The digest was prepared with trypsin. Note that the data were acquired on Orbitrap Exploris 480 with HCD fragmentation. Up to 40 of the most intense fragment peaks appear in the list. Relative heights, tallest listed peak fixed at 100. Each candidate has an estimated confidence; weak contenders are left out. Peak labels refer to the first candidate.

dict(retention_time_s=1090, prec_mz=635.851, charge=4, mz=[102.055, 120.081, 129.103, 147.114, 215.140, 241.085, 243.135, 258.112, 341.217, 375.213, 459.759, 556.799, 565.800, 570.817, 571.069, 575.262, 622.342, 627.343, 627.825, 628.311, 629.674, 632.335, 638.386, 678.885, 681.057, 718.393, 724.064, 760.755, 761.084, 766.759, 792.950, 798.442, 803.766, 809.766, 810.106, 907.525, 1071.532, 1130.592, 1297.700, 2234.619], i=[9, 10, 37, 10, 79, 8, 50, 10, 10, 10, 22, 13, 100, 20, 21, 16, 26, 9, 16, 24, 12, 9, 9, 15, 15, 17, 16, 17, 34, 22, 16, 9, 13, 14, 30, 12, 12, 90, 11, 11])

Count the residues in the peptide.
Residues: 23.

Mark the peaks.
  147.114 y1+ +K
  375.213 y3+ +PM
  632.335 y5+ +EK
  459.759 y8++ +SAK
  1130.592 y10+ +PD
  565.800 y10++
  622.342 y11++ +I
  678.885 y12++ +I
  681.057 y19+++
  724.064 y20+++ +E
  766.759 y21+++ +Q
  809.766 y22+++ +E
  243.135 b2+ +LE
  1071.532 b10+
  1297.700 b12+ +II
  129.103 y1-H2O+
  556.799 y10-H2O++
  215.140 a2+
  258.112 int EQ
  341.217 int GGII
  102.055 imm. E
  810.106 y22+++ isotope

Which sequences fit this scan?
LEQEEVTKGGIIIPDSAKEKPMK
Probability: 99%

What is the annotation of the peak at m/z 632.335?
m/z 632.335 = y5+; the last 5 residues (EKPMK), charge 1+.

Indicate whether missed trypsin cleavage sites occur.
Missed cleavage count: 2; located after K8 and K18.

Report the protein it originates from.
Co-chaperonin GroES (groES, A0A4P6HPJ2, Solidesulfovibrio carbinolicus), residues 15 to 37.